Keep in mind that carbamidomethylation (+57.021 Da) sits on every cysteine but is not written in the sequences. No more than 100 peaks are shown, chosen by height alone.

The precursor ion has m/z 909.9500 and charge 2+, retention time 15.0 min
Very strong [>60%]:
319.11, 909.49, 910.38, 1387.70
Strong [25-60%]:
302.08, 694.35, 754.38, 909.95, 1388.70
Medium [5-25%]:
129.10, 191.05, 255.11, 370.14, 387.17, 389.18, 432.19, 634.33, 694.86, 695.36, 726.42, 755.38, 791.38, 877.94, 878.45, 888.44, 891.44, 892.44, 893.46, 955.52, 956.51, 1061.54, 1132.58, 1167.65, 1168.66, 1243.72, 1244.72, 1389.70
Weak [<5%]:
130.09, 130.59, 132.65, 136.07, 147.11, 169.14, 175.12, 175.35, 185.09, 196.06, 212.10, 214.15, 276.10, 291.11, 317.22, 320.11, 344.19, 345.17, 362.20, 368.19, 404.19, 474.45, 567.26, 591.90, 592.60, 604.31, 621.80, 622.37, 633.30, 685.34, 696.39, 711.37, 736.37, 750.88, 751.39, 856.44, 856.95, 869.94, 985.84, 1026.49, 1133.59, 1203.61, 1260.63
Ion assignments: 129.10 y1-H2O, 130.09 y1-NH3, 147.11 y1, 185.09 internal PS, 191.05 b1, 255.11 b2-CH4SO, 291.11 a2, 302.08 b2-NH3, 319.11 b2, 320.11 b2 isotope, 344.19 y3-H2O, 362.20 y3, 368.19 b3-CH4SO, 404.19 a3, 432.19 b3, 685.34 y14-H2O++, 694.35 y14++, 694.86 y14++ isotope, 695.36 y14++ 2nd isotope, 736.37 y7-H2O, 754.38 y7, 755.38 y7 isotope, 891.44 y8, 892.44 y8 isotope, 1061.54 y10, 1132.58 y11, 1133.59 y11 isotope, 1203.61 y12, 1387.70 y14, 1388.70 y14 isotope, 1389.70 y14 2nd isotope
Top candidate: [+43.0058]-M[+15.9949]QLPSAAGLHPTGHQSK - 99%
Modifications: carbamylation on the N-terminus and oxidation on M1
Calculated mass: 1817.8843 Da
Intensity explained: 52%
Bond coverage: 10 of 16
Order not shown by the fragments: P4-S5, G8-L9, P11-H14, Q15-S16

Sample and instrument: Sample source (organism): Homo sapiens. Recorded for this sample: run type: fraction series; strain: HEK293; material: cells; dose: 1 mg peptide; fraction: 06. The proteins had been digested by trypsin. The method of fragmentation was HCD.